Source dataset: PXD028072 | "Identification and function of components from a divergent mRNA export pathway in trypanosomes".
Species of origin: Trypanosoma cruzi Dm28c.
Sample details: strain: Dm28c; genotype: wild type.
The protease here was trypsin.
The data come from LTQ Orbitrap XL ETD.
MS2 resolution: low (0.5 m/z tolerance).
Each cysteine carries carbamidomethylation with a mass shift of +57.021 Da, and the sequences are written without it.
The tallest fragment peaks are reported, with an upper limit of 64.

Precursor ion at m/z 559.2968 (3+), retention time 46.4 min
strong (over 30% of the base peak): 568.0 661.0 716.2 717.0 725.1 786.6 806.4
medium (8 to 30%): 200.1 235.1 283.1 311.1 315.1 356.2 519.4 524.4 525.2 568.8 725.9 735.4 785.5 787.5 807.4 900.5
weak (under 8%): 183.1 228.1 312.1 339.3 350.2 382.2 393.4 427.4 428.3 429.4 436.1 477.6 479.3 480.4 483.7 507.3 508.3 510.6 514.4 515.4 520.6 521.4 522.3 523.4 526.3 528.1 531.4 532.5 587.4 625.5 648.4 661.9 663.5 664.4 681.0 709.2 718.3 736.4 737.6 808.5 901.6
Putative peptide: NLQADPHDPTSILVR 99%
Molecular formula: C72H118N22O24 | Monoisotopic mass: 1674.8689 Da | Precursor error: -0.2 ppm | Bonds covered: 8 of 14 | Protein: C2 domain-containing protein (TCDM_06709, V5BG00) | Protein's organism: Trypanosoma cruzi
Peaks accounted for: 200.1 -> a2 | 228.1 -> b2 | 356.2 -> b3 | 393.4 -> y7(2+) | 427.4 -> b4 | 519.4 -> y9(2+) | 524.4 -> b5-H2O | 568.0 -> y10(2+) | 587.4 -> y5 | 625.5 -> y11(2+) | 661.0 -> y12(2+) | 725.1 -> y13(2+) | 785.5 -> y7 | 900.5 -> y8 | 901.6 -> y8 iso1